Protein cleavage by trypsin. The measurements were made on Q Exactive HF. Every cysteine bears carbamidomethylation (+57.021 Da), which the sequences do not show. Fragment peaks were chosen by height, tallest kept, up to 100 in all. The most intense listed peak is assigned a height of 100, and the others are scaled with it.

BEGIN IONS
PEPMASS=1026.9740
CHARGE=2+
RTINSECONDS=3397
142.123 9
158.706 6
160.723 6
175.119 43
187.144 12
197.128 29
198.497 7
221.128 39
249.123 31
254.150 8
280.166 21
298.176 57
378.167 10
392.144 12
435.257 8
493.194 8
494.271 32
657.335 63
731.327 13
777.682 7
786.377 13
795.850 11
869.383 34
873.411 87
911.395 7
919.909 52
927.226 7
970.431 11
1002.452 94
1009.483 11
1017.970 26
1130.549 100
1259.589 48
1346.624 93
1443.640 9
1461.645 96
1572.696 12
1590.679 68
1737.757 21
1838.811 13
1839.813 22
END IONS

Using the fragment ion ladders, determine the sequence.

The precursor m/z of 1026.9740 at charge 2+ translates to a neutral mass of 2051.933 Da.

The y series goes from the C-terminus, and its starting value is water plus a proton (19.018):
y1 175.119: +156.101 = R
y? 494.271: +319.152 = possibly R + Y
y? 657.335: +163.064 = Y
y? 786.377: +129.042 = E
y? 873.411: +87.034 = S
y? 1002.452: +129.041 = E
y? 1130.549: +128.097 = K
y? 1259.589: +129.040 = E
y? 1346.624: +87.035 = S
y? 1461.645: +115.021 = D
y? 1590.679: +129.034 = E
y? 1737.757: +147.078 = F
y? 1838.811: +101.054 = T
The gap from the last y ion to the whole peptide (MH+) is 214.13, which corresponds to possibly L/I + T

The steps fix [214.13 Da]TFEDSEKESEY[319.152 Da]R, where a mass stands for residues that they leave open.

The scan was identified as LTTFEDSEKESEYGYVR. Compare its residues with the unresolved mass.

The gap of 214.13 is LT, calculated 214.132.
The gap of 319.152 is GYV, calculated 319.153.
Its calculated mass is 2051.932 Da, and the precursor gives 2051.933.

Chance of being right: 99%
Peak identities: y9 (1130.55), y12 (1461.65), y8 (1002.45), y11 (1346.62), y7 (873.41), y13 (1590.68), y5 (657.34), b3-H2O (298.18), y15^2 (919.91), y10 (1259.59), y1 (175.12), int. TF-CO (221.13), y14^2 (869.38), y4 (494.27), int. TF (249.12), b2-H2O (197.13), p-H2O^2 (1017.97), y15+i (1839.81), y14 (1737.76), y12^2 (731.33), y6 (786.38), y15 (1838.81), a2 (187.14), int. FED (392.14), y16^2 (970.43), y13^2 (795.85), int. TFE (378.17), y12-H2O (1443.64), int. TFED (493.19), y15-NH3^2 (911.40)